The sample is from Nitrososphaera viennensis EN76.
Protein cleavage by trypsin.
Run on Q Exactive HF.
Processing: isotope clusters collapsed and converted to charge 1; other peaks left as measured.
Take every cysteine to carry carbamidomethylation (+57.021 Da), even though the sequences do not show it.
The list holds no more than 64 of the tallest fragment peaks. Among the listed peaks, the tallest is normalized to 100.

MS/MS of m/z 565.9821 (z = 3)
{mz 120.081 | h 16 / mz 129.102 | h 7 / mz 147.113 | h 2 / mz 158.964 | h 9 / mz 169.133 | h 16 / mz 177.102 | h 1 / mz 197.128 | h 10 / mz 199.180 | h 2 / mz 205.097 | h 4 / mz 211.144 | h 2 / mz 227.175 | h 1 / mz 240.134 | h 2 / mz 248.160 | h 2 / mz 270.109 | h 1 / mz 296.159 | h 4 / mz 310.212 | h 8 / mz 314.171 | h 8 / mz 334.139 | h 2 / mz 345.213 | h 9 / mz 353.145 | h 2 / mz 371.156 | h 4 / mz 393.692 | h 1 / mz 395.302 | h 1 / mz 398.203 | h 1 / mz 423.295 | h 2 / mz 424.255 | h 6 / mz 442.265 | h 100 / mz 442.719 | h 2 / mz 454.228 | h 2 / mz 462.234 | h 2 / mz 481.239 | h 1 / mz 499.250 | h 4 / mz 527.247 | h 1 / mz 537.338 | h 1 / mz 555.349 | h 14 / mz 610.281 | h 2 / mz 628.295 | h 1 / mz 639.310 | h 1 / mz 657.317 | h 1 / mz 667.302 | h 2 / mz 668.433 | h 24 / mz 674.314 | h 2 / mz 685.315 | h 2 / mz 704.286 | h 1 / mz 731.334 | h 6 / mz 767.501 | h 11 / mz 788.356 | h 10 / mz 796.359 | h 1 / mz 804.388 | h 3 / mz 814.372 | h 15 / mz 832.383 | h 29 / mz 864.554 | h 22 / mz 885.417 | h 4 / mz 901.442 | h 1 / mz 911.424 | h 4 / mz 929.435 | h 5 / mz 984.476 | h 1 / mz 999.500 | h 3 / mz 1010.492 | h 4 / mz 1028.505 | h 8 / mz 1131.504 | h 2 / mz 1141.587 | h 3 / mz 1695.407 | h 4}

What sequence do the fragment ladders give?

Precursor m/z 565.9821, charge 3+, neutral mass 1694.924 Da.

With water plus a proton (19.018) as the starting point, the y ladder from the C-terminus reads:
y1 147.113: +128.095 = K
y2 248.160: +101.047 = T
y3 345.213: +97.053 = P
y4 442.265: +97.052 = P
y5 555.349: +113.084 = L/I
y6 668.433: +113.084 = L/I
y7 767.501: +99.068 = V
y8 864.554: +97.053 = P
From the final y ion to the whole peptide (MH+): 831.38 = an unread stretch

Series: b; read from: N-terminus; start: a proton (1.007):
b2 205.097: +204.090 = possibly F + G (order not shown)
b3 334.139: +129.042 = E
b4 462.234: +128.095 = K
b6 674.314: +212.080 = possibly D + P (order not shown)
b7 731.334: +57.020 = G
b8 832.383: +101.049 = T
b9 929.435: +97.052 = P
b10 1028.505: +99.070 = V
b11 1141.587: +113.082 = L/I

Together the steps give {204.090}EK{212.080}GTPVLLPPTK, with each open stretch written as its mass. L is written for L/I.

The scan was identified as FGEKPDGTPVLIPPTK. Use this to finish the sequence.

Gap 204.090 -> FG (204.090)
Gap 212.080 -> PD (212.080)
Its calculated mass is 1694.924 Da, and the precursor gives 1694.924.

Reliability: 0.99
Peak labels: y4 442.265, b8 832.383, y6 668.433, y8 864.554, immonium F 120.081, internal PV-CO 169.133, b8-H2O 814.372, y5 555.349, y7 767.501, internal PV 197.128, y3 345.213, b10 1028.505, internal PVL 310.212, y1-H2O 129.102, y4-H2O 424.255, b7 731.334, b9 929.435, b9-H2O 911.424, b2 205.097, internal PDGT 371.156, internal PPT 296.159, b10-H2O 1010.492, b11 1141.587, a8 804.388, b3 334.139, b4 462.234, internal PVLI 423.295, y1 147.113, b6 674.314, y2 248.160, internal LI-CO 199.180, internal IP 211.144, a2 177.102, internal LI 227.175, a9 901.442, y5-H2O 537.338, internal KPDG 398.203, internal PDG 270.109